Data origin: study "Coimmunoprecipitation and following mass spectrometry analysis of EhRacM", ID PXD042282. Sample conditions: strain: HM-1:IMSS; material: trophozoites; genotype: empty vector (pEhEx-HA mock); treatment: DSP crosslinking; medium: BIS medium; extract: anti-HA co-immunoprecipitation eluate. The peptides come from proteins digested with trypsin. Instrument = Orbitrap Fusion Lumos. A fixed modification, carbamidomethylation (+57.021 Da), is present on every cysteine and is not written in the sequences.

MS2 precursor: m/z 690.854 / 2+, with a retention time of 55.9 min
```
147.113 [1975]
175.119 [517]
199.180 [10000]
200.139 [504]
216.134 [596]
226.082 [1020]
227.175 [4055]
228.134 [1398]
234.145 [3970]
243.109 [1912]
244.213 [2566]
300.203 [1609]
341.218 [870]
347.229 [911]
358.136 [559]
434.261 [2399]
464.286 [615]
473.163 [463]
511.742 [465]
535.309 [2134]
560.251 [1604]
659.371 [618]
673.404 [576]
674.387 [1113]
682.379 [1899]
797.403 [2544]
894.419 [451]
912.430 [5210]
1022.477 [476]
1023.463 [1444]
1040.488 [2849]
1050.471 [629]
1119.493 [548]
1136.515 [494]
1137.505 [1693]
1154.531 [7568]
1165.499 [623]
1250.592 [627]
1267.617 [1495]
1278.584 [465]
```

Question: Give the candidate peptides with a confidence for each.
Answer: ILNQDDFTSISK
How sure: 99%
Runners-up: none found

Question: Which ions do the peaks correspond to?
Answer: a2 at 199.18 | y10 at 1154.53 | y8 at 912.43 | b2 at 227.18 | y2 at 234.15 | y9 at 1040.49 | y7 at 797.40 | y4 at 434.26 | y5 at 535.31 | y1 at 147.11 | int. NQ at 243.11 | y6 at 682.38 | y10-NH3 at 1137.51 | y11 at 1267.62 | y9-NH3 at 1023.46 | int. LN at 228.13 | y3 at 347.23 | b3 at 341.22 | y11-NH3 at 1250.59 | y2-H2O at 216.13 | int. NQD at 358.14 | int. LN-CO at 200.14 | y10-H2O at 1136.52 | y9-H2O at 1022.48 | y9-H2O²⁺ at 511.74 | int. NQDD at 473.16 | y8-H2O at 894.42

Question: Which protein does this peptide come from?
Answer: Uncharacterized protein (EHI_044360, C4M783), residues 152 to 163.